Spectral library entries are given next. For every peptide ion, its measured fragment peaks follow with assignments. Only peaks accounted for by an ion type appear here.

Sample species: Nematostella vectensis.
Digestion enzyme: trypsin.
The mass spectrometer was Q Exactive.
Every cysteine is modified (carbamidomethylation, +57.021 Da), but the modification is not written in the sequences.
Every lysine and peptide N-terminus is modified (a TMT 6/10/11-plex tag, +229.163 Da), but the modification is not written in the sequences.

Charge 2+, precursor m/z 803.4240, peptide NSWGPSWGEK
230.169	100	cleaved tag
316.217	9	a_1
344.212	23	b_1
376.274	37	y_1
403.249	14	a_2
431.243	27	b_2
505.315	6	y_2
562.337	22	y_3
589.327	12	a_3
617.321	11	b_3
674.344	12	b_4
748.416	9	y_4
932.501	14	y_6
989.522	19	y_7
Probability correct: 0.99